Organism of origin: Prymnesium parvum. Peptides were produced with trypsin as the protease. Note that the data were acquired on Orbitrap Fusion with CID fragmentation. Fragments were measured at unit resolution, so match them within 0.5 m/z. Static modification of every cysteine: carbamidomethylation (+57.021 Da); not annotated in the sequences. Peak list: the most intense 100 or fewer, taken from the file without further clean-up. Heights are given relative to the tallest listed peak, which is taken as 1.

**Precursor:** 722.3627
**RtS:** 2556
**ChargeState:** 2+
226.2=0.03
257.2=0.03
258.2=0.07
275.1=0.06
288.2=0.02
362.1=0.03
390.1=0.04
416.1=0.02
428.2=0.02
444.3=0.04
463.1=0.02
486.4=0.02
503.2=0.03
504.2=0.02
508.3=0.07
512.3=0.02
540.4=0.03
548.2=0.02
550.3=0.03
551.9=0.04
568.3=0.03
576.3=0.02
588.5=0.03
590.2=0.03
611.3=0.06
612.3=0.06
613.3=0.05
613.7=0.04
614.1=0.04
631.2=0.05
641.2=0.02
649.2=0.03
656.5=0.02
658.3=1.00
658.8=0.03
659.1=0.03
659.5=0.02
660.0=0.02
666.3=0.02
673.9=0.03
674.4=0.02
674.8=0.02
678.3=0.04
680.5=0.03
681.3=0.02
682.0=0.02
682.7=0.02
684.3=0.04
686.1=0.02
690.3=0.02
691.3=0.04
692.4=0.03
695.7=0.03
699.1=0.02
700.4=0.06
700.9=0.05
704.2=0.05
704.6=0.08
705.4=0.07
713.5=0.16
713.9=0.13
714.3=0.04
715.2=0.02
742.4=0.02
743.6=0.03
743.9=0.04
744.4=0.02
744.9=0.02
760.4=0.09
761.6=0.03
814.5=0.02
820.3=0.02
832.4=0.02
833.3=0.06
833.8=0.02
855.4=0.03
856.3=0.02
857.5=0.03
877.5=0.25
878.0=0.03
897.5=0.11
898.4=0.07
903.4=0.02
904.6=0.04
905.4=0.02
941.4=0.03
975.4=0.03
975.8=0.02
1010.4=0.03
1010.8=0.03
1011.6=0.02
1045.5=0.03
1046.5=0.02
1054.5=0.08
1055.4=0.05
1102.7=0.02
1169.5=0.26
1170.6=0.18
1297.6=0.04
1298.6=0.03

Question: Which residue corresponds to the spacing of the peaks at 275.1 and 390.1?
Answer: Gap: 115.0 | Match: aspartate (D) | Residue mass: 115.0

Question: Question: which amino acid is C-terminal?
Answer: K, lysine.

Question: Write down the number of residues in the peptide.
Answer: Peptide length = 12 residues.

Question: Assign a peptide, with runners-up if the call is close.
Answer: FASQLHEQLDQK
Estimated confidence: 0.99

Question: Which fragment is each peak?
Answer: 1169.5 b10 | 1170.6 b10 isotope | 713.5 precursor-H2O++ | 897.5 y7 | 760.4 y6 | 1054.5 b9 | 898.4 y7 isotope | 258.2 y2-NH3 | 275.1 y2 | 1055.4 b9 isotope | 390.1 y3 | 684.3 b6 | 1297.6 b11 | 941.4 b8 | 257.2 y2-H2O | 761.6 y6 isotope | 1298.6 b11 isotope | 288.2 b3-H2O | 742.4 y6-H2O | 666.3 b6-H2O

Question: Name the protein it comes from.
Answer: SPX domain-containing protein (AB1Y20_005746, A0AB34J0G9), residues 84 to 95.

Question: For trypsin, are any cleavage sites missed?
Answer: None were missed.

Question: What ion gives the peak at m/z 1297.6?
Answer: Identity of m/z 1297.6: b11 - the first 11 residues (FASQLHEQLDQ), charge 1+.

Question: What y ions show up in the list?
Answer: y2, y3, y6 and y7.